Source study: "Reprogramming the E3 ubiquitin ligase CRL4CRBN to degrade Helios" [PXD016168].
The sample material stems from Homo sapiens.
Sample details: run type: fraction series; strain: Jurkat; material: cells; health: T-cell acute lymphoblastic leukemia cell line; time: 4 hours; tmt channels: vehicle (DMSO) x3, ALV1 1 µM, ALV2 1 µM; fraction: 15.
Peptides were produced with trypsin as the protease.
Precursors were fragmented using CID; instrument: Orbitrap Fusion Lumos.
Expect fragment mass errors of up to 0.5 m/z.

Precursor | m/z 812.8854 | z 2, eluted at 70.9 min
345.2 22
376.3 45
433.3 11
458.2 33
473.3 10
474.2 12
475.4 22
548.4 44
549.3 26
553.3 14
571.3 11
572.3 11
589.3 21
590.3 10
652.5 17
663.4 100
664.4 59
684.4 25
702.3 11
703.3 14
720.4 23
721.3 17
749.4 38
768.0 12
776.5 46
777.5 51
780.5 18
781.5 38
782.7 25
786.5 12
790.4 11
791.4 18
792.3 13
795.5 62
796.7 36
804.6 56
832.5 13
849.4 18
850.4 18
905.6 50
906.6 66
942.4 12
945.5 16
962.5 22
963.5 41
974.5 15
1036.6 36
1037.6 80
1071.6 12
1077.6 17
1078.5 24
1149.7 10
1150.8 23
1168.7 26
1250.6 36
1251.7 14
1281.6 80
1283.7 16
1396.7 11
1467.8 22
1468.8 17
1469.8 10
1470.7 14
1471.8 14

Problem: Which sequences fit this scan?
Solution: DDGSTLMEIDGDK(tmt), 99%

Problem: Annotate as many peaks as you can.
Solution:
663.4	y4
905.6	y6
776.5	y5
376.3	y1
548.4	y3
1250.6	y9
1036.6	y7
458.2	b5-H2O
720.4	b7
962.5	b9
589.3	b6
849.4	b8
1077.6	b10
1251.7	y9 iso1
474.2	y2-NH3
702.3	b7-H2O
571.3	b6-H2O
1149.7	y8
590.3	b6 iso1

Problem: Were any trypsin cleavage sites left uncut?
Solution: None present.

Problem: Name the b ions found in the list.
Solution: b6, b7, b8, b9 and b10.

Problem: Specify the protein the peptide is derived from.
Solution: Actin-like protein 6A (ACTL6A, O96019), residues 48 to 60.

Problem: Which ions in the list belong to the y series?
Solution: y1, y3, y4, y5, y6, y7, y8 and y9.